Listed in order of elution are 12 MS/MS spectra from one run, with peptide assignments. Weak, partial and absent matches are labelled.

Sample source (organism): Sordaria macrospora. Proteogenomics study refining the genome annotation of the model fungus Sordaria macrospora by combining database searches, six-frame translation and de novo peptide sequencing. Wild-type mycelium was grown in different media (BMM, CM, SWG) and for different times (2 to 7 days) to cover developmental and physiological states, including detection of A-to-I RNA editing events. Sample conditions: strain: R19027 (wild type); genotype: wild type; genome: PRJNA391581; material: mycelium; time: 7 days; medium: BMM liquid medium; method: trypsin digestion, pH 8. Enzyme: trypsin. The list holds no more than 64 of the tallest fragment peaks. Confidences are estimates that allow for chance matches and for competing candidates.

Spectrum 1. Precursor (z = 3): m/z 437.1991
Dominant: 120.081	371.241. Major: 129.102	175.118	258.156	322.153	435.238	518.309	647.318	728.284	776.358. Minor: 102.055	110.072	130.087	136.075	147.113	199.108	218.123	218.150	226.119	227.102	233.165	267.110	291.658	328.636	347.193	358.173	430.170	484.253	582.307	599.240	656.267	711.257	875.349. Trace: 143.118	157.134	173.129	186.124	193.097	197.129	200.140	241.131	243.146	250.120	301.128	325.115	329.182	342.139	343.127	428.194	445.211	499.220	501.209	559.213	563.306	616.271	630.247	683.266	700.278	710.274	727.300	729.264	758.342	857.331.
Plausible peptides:
1. KNDSN(-17.03)GEFIM(+15.99)R (70%)
2. something unlisted (30%)
Peaks accounted for: 175.118 (y(1)) | 322.153 (y(2)) | 435.238 (y(3)) | 218.123 (y(3)²⁺) | 582.307 (y(4)) | 291.658 (y(4)²⁺) | 243.146 (b(2)) | 358.173 (b(3)) | 445.211 (b(4)) | 599.240 (b(6)) | 728.284 (b(7)) | 875.349 (b(8)) | 258.156 (y(2)-CH4SO) | 371.241 (y(3)-CH4SO) | 186.124 (y(3)-CH4SO²⁺) | 518.309 (y(4)-CH4SO) | 226.119 (b(2)-NH3) | 710.274 (b(7)-H2O) | 711.257 (b(7)-NH3) | 857.331 (b(8)-H2O) | 102.055 (immonium E) | 120.081 (immonium F)

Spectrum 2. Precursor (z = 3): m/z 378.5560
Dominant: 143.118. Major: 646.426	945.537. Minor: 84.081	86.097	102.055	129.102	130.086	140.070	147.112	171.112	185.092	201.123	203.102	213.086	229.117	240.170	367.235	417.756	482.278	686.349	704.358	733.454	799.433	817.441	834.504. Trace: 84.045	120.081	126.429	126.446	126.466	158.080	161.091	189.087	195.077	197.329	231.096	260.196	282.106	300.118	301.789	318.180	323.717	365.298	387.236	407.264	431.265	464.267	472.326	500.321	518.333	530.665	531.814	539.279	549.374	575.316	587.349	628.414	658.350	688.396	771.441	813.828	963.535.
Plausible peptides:
1. AVETSPK(+14.02)FIK (90%)
Modified residues: methylation on K7
Backbone bonds with an ion: 9 of 9
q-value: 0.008
Peaks accounted for: 147.112 (y(1)) | 260.196 (y(2)) | 407.264 (y(3)) | 549.374 (y(4)) | 646.426 (y(5)) | 323.717 (y(5)²⁺) | 733.454 (y(6)) | 367.235 (y(6)²⁺) | 834.504 (y(7)) | 417.756 (y(7)²⁺) | 482.278 (y(8)²⁺) | 531.814 (y(9)²⁺) | 171.112 (b(2)) | 129.102 (y(1)-H2O) | 130.086 (y(1)-NH3) | 945.537 (y(8)-H2O) | 143.118 (a(2)) | 161.091 (internal-TS-CO) | 185.092 (internal-SP) | 189.087 (internal-TS) | 201.123 (internal-VE-CO) | 203.102 (internal-ET-CO) | 213.086 (internal-ET-H2O) | 229.117 (internal-VE) | 231.096 (internal-ET) | 240.170 (internal-PK(+14.02)) | 387.236 (internal-PK(+14.02)F) | 500.321 (internal-PK(+14.02)FI) | 84.045 (immonium E-H2O) | 84.081 (immonium K-NH3) | 86.097 (immonium L/I) | 102.055 (immonium E) | 120.081 (immonium F)

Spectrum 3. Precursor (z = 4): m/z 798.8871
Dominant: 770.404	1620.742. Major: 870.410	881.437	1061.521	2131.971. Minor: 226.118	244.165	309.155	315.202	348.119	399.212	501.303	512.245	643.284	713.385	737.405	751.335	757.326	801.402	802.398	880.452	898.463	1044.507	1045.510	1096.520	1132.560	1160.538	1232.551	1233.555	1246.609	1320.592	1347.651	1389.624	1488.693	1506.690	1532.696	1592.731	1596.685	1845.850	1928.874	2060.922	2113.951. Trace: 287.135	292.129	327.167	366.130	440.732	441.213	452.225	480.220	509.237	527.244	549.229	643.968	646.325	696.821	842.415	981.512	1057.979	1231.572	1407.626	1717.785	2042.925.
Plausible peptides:
1. IDNHYNIPEHSSVNPQTNAYQGPDSVAPK (90%)
Modified residues: none
Backbone bonds with an ion: 20 of 28
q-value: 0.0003
Peaks accounted for: 244.165 (y(2)) | 315.202 (y(3)) | 501.303 (y(5)) | 713.385 (y(7)) | 770.404 (y(8)) | 898.463 (y(9)) | 1061.521 (y(10)) | 1132.560 (y(11)) | 1246.609 (y(12)) | 1347.651 (y(13)) | 480.220 (b(4)) | 643.284 (b(5)) | 757.326 (b(6)) | 870.410 (b(7)) | 1233.555 (b(10)) | 1320.592 (b(11)) | 1407.626 (b(12)) | 1506.690 (b(13)) | 1620.742 (b(14)) | 1717.785 (b(15)) | 1845.850 (b(16)) | 2060.922 (b(18)) | 2131.971 (b(19)) | 880.452 (y(9)-H2O) | 881.437 (y(9)-NH3) | 440.732 (y(9)-H2O²⁺) | 1044.507 (y(10)-NH3) | 1389.624 (b(12)-H2O) | 1488.693 (b(13)-H2O) | 1928.874 (b(17)-H2O) | 2042.925 (b(18)-H2O) | 2113.951 (b(19)-H2O) | 1057.979 (b(19)-NH3²⁺) | 1231.572 (b(22)-H2O²⁺) | 452.225 (a(4)) | 842.415 (a(7)) | 226.118 (internal-PQ) | 287.135 (internal-TNA) | 292.129 (internal-YQ) | 309.155 (internal-PQT-H2O) | 327.167 (internal-PQT) | 512.245 (internal-PQTNA) | 1045.510 (y(10)-NH3 isotope)

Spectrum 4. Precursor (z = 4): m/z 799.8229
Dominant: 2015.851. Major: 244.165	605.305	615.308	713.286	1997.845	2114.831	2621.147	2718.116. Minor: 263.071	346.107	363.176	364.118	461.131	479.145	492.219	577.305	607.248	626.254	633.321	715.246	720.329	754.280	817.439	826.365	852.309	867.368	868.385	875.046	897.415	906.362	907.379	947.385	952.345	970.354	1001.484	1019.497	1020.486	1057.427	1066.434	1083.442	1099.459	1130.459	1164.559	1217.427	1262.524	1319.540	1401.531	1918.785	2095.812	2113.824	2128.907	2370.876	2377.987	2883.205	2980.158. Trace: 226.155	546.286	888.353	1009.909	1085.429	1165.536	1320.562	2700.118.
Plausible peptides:
1. DTM(+15.99)DPGAHELPGSDNEDHYSDAISGSAS(+79.97)PK (50%)
2. DTM(+15.99)DPGAHELPGSDNEDHYSDAIS(+79.97)GSASPK (15%)
3. DTM(+15.99)DPGAHELPGSDNEDHYSDAISGS(+79.97)ASPK (15%)
4. something unlisted (20%)
The doubt is over which residue is modified.
Peaks accounted for (top candidate): 244.165 (y(2)) | 626.254 (y(6)) | 713.286 (y(7)) | 826.365 (y(8)) | 897.415 (y(9)) | 1099.459 (y(11)) | 1262.524 (y(12)) | 2113.824 (y(20)) | 1057.427 (y(20)²⁺) | 2718.116 (y(26)) | 2980.158 (y(28)) | 364.118 (b(3)) | 479.145 (b(4)) | 970.354 (b(9)) | 1083.442 (b(10)) | 2370.876 (b(22)) | 226.155 (y(2)-H2O) | 615.308 (y(7)-H3PO4) | 1001.484 (y(11)-H3PO4) | 1164.559 (y(12)-H3PO4) | 1918.785 (y(19)-H3PO4) | 2015.851 (y(20)-H3PO4) | 2095.812 (y(20)-H2O) | 2128.907 (y(21)-H3PO4) | 2700.118 (y(26)-H2O) | 346.107 (b(3)-H2O) | 461.131 (b(4)-H2O) | 906.362 (b(9)-CH4SO) | 952.345 (b(9)-H2O) | 263.071 (internal-M(+15.99)D) | 363.176 (internal-PGAH) | 492.219 (internal-PGAHE) | 605.305 (internal-PGAHEL)

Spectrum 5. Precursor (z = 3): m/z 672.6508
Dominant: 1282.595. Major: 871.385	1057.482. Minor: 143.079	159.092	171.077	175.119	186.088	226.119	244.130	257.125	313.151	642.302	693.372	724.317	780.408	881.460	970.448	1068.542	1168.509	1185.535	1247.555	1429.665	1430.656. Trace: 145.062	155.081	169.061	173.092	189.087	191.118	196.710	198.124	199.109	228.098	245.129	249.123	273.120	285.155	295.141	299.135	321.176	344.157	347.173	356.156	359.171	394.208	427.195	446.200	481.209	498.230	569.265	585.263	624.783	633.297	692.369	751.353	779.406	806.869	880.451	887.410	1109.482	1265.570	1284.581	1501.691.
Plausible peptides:
1. AATSGQAFPQSVFD(-18.01)HWER (75%)
2. AATSGQAFPQSVFDHWE(-18.01)R (10%)
3. something unlisted (15%)
The doubt is over which residue is modified.
Peaks accounted for (top candidate): 175.119 (y(1)) | 724.317 (y(5)) | 871.385 (y(6)) | 970.448 (y(7)) | 1057.482 (y(8)) | 1185.535 (y(9)) | 1282.595 (y(10)) | 1429.665 (y(11)) | 143.079 (b(2)) | 244.130 (b(3)) | 427.195 (y(6)-H2O²⁺) | 1168.509 (y(9)-NH3) | 1265.570 (y(10)-NH3) | 633.297 (y(10)-NH3²⁺) | 226.119 (b(3)-H2O) | 313.151 (b(4)-H2O) | 498.230 (b(6)-H2O) | 569.265 (b(7)-H2O) | 145.062 (internal-SG) | 155.081 (internal-AT-H2O) | 171.077 (internal-TS-H2O) | 173.092 (internal-AT) | 186.088 (internal-GQ) | 189.087 (internal-TS) | 245.129 (internal-FP) | 257.125 (internal-GQA) | 273.120 (internal-SGQ) | 344.157 (internal-SGQA) | 347.173 (internal-QAF) | 159.092 (immonium W) | 1430.656 (y(11) isotope)

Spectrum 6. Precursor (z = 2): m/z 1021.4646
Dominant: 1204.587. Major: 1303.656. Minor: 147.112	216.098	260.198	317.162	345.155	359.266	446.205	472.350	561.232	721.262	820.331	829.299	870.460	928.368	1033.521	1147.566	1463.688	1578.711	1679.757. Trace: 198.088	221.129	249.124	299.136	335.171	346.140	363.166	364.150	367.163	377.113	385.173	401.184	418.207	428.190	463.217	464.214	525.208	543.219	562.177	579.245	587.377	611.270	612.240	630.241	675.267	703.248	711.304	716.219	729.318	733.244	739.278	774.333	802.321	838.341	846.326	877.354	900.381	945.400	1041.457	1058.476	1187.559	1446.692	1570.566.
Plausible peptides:
1. GGTFTDC(+57.02)VGNYN(-17.03)GEDIVIK (70%)
2. something unlisted (30%)
Peaks accounted for: 147.112 (y(1)) | 260.198 (y(2)) | 359.266 (y(3)) | 472.350 (y(4)) | 587.377 (y(5)) | 870.460 (y(8)) | 1033.521 (y(9)) | 1147.566 (y(10)) | 1204.587 (y(11)) | 1303.656 (y(12)) | 1463.688 (y(13)) | 1578.711 (y(14)) | 1679.757 (y(15)) | 216.098 (b(3)) | 363.166 (b(4)) | 464.214 (b(5)) | 579.245 (b(6)) | 739.278 (b(7)) | 838.341 (b(8)) | 1570.566 (b(15)) | 1187.559 (y(11)-NH3) | 198.088 (b(3)-H2O) | 345.155 (b(4)-H2O) | 446.205 (b(5)-H2O) | 561.232 (b(6)-H2O) | 721.262 (b(7)-H2O) | 820.331 (b(8)-H2O) | 877.354 (b(9)-H2O) | 335.171 (a(4)) | 221.129 (internal-TF-CO) | 249.124 (internal-TF) | 346.140 (internal-FTD-H2O) | 364.150 (internal-FTD) | 377.113 (internal-TDC(+57.02))

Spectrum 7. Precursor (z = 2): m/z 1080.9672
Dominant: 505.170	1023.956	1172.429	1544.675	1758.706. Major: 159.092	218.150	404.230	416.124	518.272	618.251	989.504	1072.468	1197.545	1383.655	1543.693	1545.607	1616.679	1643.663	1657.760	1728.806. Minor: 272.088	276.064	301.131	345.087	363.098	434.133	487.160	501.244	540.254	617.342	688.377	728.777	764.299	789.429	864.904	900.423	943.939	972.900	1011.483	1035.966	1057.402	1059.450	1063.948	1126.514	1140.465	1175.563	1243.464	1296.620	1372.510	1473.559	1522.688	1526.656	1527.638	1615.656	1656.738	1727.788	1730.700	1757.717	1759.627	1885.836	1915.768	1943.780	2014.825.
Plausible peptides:
1. DC(+57.02)SAAIC(+57.02)SVADAETAVNWAK and a sodium ion in place of a proton (+21.982 Da), position not fixed by the fragments (90%)
Peaks accounted for: 218.150 (y(2)) | 404.230 (y(3)) | 518.272 (y(4)) | 617.342 (y(5)) | 688.377 (y(6)) | 789.429 (y(7)) | 989.504 (y(9)) | 1126.514 (y(10)) | 1197.545 (y(11)) | 1296.620 (y(12)) | 1383.655 (y(13)) | 1543.693 (y(14)) | 1727.788 (y(16)) | 276.064 (b(2)) | 363.098 (b(3)) | 434.133 (b(4)) | 505.170 (b(5)) | 618.251 (b(6)) | 1172.429 (b(11)) | 1243.464 (b(12)) | 1372.510 (b(13)) | 1473.559 (b(14)) | 1643.663 (b(16)) | 1757.717 (b(17)) | 1943.780 (b(18)) | 2014.825 (b(19)) | 501.244 (y(4)-NH3) | 1526.656 (y(14)-NH3) | 345.087 (b(3)-H2O) | 416.124 (b(4)-H2O) | 487.160 (b(5)-H2O) | 301.131 (internal-NW) | 159.092 (immonium W)

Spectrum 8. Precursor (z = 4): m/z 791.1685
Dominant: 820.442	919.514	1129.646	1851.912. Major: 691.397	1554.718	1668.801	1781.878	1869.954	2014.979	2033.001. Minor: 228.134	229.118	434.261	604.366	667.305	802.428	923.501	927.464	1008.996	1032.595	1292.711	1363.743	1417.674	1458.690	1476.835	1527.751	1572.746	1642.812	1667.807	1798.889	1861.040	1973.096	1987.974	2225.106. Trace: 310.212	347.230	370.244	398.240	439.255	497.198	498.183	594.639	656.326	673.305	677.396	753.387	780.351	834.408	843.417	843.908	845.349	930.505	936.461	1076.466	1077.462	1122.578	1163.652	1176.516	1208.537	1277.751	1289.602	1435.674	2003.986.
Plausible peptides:
1. QVN(+0.98)GDVAHNSAVIEHLLAYPIVESGISTVK (85%)
2. something unlisted (15%)
Modified residues: deamidation on N3
Backbone bonds with an ion: 14 of 29
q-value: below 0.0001
Peaks accounted for: 347.230 (y(3)) | 434.261 (y(4)) | 604.366 (y(6)) | 691.397 (y(7)) | 820.442 (y(8)) | 919.514 (y(9)) | 1032.595 (y(10)) | 1129.646 (y(11)) | 1292.711 (y(12)) | 1363.743 (y(13)) | 1476.835 (y(14)) | 228.134 (b(2)) | 1435.674 (b(14)) | 1572.746 (b(15)) | 843.417 (b(16)²⁺) | 1869.954 (b(18)) | 2033.001 (b(19)) | 802.428 (y(8)-H2O) | 497.198 (b(5)-H2O) | 498.183 (b(5)-NH3) | 667.305 (b(7)-H2O) | 1076.466 (b(11)-H2O) | 1077.462 (b(11)-NH3) | 1176.516 (b(12)-NH3) | 1289.602 (b(13)-NH3) | 1417.674 (b(14)-H2O) | 1554.718 (b(15)-H2O) | 1667.807 (b(16)-H2O) | 1668.801 (b(16)-NH3) | 834.408 (b(16)-H2O²⁺) | 1781.878 (b(17)-NH3) | 2014.979 (b(19)-H2O) | 229.118 (internal-VE) | 310.212 (internal-PIV) | 439.255 (internal-PIVE)

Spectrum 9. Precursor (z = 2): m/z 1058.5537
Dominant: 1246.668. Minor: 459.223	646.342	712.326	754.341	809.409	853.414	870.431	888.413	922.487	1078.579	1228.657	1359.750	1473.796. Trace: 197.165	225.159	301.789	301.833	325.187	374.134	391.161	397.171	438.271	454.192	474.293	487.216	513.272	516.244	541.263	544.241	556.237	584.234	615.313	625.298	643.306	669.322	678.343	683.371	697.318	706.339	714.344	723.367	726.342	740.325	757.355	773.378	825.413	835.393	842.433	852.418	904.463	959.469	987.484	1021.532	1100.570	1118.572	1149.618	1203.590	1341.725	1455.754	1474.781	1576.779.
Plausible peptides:
1. GVFD(-18.01)ELNLPAGVLYGDDVLK (30%)
2. something unlisted (70%)
Peaks accounted for: 474.293 (y(4)) | 646.342 (y(6)) | 809.409 (y(7)) | 922.487 (y(8)) | 1078.579 (y(10)) | 1149.618 (y(11)) | 1246.668 (y(12)) | 1359.750 (y(13)) | 1473.796 (y(14)) | 643.306 (b(6)) | 757.355 (b(7)) | 870.431 (b(8)) | 1228.657 (y(12)-H2O) | 1341.725 (y(13)-H2O) | 1021.532 (y(19)-NH3²⁺) | 625.298 (b(6)-H2O) | 740.325 (b(7)-NH3) | 852.418 (b(8)-H2O) | 853.414 (b(8)-NH3) | 615.313 (a(6)) | 325.187 (internal-NLP) | 374.134 (internal-FD(-18.01)E) | 438.271 (internal-LNLP) | 454.192 (internal-D(-18.01)ELN) | 487.216 (internal-FD(-18.01)EL)

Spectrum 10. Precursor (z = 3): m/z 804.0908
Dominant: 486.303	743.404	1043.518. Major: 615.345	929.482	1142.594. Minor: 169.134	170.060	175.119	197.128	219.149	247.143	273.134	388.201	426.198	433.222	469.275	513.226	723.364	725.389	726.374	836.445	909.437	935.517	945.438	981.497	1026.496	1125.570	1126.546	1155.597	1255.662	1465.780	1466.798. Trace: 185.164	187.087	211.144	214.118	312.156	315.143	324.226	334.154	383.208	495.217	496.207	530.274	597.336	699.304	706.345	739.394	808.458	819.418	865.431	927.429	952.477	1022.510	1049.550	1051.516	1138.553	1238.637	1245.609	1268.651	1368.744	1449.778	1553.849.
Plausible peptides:
1. VFWPVN(+0.98)NSPLLVNWQEPTLR (45%)
2. VFWPVNN(+0.98)SPLLVNWQEPTLR (45%)
The doubt is over which residue is modified.
Peaks accounted for (top candidate): 175.119 (y(1)) | 486.303 (y(4)) | 615.345 (y(5)) | 743.404 (y(6)) | 929.482 (y(7)) | 1043.518 (y(8)) | 1142.594 (y(9)) | 1255.662 (y(10)) | 1368.744 (y(11)) | 247.143 (b(2)) | 433.222 (b(3)) | 530.274 (b(4)) | 945.438 (b(8)) | 1268.651 (b(11)) | 469.275 (y(4)-NH3) | 597.336 (y(5)-H2O) | 725.389 (y(6)-H2O) | 1026.496 (y(8)-NH3) | 1125.570 (y(9)-NH3) | 1238.637 (y(10)-NH3) | 927.429 (b(8)-H2O) | 1138.553 (b(10)-NH3) | 219.149 (a(2)) | 169.134 (internal-PV-CO) | 197.128 (internal-PV) | 211.144 (internal-PL) | 214.118 (internal-VN) | 312.156 (internal-PVN(+0.98)) | 315.143 (internal-WQ) | 324.226 (internal-PLL) | 334.154 (internal-FW) | 383.208 (internal-WPV) | 426.198 (internal-PVN(+0.98)N) | 513.226 (internal-PVN(+0.98)NS)

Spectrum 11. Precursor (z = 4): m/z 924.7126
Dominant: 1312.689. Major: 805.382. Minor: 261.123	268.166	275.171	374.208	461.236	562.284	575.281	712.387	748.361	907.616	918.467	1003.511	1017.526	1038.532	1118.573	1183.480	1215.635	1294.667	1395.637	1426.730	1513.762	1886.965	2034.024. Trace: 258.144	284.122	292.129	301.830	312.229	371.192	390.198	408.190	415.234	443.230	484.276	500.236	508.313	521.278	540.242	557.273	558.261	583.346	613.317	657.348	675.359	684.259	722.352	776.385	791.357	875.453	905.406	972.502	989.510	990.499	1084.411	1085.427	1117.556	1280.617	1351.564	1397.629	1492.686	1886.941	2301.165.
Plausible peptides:
1. VIVN(+0.98)GVEYQNYDPAVFPYLSNPPTVIGWTADQK (95%)
Modified residues: deamidation on N4
Backbone bonds with an ion: 25 of 32
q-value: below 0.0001
Peaks accounted for: 275.171 (y(2)) | 390.198 (y(3)) | 461.236 (y(4)) | 562.284 (y(5)) | 748.361 (y(6)) | 805.382 (y(7)) | 918.467 (y(8)) | 1017.526 (y(9)) | 1118.573 (y(10)) | 1215.635 (y(11)) | 1312.689 (y(12)) | 1426.730 (y(13)) | 1513.762 (y(14)) | 1886.965 (y(17)) | 2034.024 (y(18)) | 2301.165 (y(21)) | 312.229 (b(3)) | 484.276 (b(5)) | 583.346 (b(6)) | 712.387 (b(7)) | 875.453 (b(8)) | 1003.511 (b(9)) | 1117.556 (b(10)) | 1280.617 (b(11)) | 1395.637 (b(12)) | 1492.686 (b(13)) | 258.144 (y(2)-NH3) | 443.230 (y(4)-H2O) | 1294.667 (y(12)-H2O) | 261.123 (internal-PY) | 268.166 (internal-PAV) | 284.122 (internal-DPA) | 292.129 (internal-YQ) | 371.192 (internal-VN(+0.98)GV) | 374.208 (internal-PYL) | 408.190 (internal-FPY) | 415.234 (internal-PAVF) | 508.313 (internal-PPTVI) | 521.278 (internal-FPYL) | 575.281 (internal-PYLSN)

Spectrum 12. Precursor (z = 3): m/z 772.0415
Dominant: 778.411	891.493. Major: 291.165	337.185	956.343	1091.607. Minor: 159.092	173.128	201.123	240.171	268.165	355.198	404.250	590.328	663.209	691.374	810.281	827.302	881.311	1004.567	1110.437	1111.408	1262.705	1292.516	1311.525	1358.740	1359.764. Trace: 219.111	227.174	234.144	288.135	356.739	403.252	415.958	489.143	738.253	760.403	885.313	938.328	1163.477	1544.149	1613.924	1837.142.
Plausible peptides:
1. C(+305.07)TDIFAPGLSILSTWIGSK (85%)
2. something unlisted (15%)
Modified residues: glutathionylation on C1
Backbone bonds with an ion: 13 of 18
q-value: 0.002
Peaks accounted for: 234.144 (y(2)) | 291.165 (y(3)) | 404.250 (y(4)) | 590.328 (y(5)) | 691.374 (y(6)) | 778.411 (y(7)) | 891.493 (y(8)) | 1004.567 (y(9)) | 1091.607 (y(10)) | 738.253 (b(4)) | 885.313 (b(5)) | 956.343 (b(6)) | 1110.437 (b(8)) | 337.185 (y(6)-H2O²⁺) | 760.403 (y(7)-H2O) | 938.328 (b(6)-H2O) | 1292.516 (b(10)-H2O) | 173.128 (internal-LS-CO) | 201.123 (internal-LS) | 219.111 (internal-FA) | 227.174 (internal-IL) | 268.165 (internal-PGL) | 288.135 (internal-TW) | 355.198 (internal-PGLS) | 159.092 (immonium W)